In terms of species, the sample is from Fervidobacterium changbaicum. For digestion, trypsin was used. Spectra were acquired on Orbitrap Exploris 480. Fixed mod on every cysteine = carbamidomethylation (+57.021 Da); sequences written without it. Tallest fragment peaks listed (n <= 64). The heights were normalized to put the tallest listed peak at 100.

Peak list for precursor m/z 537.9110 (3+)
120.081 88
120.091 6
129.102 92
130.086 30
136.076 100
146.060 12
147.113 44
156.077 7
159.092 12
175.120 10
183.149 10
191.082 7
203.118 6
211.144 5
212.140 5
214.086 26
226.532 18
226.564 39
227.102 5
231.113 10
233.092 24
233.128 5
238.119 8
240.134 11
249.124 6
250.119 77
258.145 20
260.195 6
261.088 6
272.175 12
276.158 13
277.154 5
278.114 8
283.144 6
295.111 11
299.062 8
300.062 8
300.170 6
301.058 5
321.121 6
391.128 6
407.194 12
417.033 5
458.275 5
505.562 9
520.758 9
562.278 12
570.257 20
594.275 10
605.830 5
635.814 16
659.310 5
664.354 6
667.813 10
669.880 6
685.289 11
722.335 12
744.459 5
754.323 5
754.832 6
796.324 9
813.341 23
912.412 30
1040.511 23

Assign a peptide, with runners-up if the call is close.
NYFM[Oxidation]KVQDYMEK
Confidence in the match: 0.99

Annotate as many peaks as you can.
imm. F 120.08
y1-H2O 129.10
y1-NH3 130.09
imm. Y 136.08
y1 147.11
a2 250.12
y2-H2O 258.15
b2-NH3 261.09
y2 276.16
b2 278.11
internal-FM[Oxidation] 295.11
y3 407.19
y8^2+ 520.76
y9-CH4SO^2+ 562.28
y4 570.26
y9^2+ 594.28
y10-CH4SO^2+ 635.81
y10^2+ 667.81
y5 685.29
y6-NH3 796.32
y6 813.34
y7 912.41
y8 1040.51

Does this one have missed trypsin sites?
1 missed: after K5.

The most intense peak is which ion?
The signal at m/z 136.076 is annotated imm. Y: the immonium ion of tyrosine.